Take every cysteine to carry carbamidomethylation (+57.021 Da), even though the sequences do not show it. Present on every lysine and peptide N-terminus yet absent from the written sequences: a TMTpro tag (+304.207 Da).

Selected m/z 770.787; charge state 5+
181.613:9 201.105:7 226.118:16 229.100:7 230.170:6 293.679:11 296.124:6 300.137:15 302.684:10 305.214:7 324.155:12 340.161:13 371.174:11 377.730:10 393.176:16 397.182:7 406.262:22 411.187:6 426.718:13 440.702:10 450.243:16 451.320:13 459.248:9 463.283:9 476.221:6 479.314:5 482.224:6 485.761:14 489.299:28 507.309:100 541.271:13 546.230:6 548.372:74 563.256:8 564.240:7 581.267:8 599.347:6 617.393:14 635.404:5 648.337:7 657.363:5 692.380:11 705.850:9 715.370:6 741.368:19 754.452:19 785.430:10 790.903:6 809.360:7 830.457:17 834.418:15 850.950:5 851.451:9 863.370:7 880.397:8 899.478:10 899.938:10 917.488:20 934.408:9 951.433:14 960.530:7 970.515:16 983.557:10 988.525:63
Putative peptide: TTPPESAPQNGPSPMAALMSVADTLGTAHS[+79.9663]PK (99%)
Explained intensity: 77%
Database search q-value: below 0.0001
Protein: Probable E3 ubiquitin-protein ligase IRF2BPL (IRF2BPL, Q9H1B7)
Species: Homo sapiens
Observed mass: 3848.899 Da
Assignments:
201.105,internal-PM-CO
226.118,internal-PQ
229.100,internal-PM
300.137,internal-PMA
305.214,intact tag
324.155,internal-PPE
340.161,internal-PQN
371.174,internal-PMAA
377.730,y4-H3PO4++
397.182,internal-PQNG
406.262,b1+
411.187,internal-PPES
426.718,y4++
451.320,y1+
479.314,a2+
482.224,internal-PPESA
489.299,b2-H2O+
507.309,b2+
541.271,y7++
548.372,y2+
581.267,internal-PQNGPS
599.347,y9-H3PO4++
617.393,y3-H3PO4+
648.337,y9++
692.380,y11-H3PO4++
705.850,y10++
715.370,y3+
741.368,y11++
754.452,y4-H3PO4+
785.430,y13-H3PO4++
790.903,y12++
830.457,b5+
834.418,y13++
850.950,y14-H3PO4++
851.451,y14-H3PO4++ 13C
899.478,b6-H2O+
899.938,y14++
917.488,b6+
960.530,a7+
970.515,b7-H2O+
983.557,y7-H3PO4+
988.525,b7+

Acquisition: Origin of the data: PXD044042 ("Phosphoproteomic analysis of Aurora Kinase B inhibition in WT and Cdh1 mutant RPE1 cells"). Species sampled: Homo sapiens. Recorded for this sample: strain: RPE1; material: cells; tmt mix: wild type and Cdh1 mutant, barasertib and untreated. Proteins were subjected to digestion with trypsin. Acquisition details: instrument Orbitrap Eclipse, fragmentation HCD.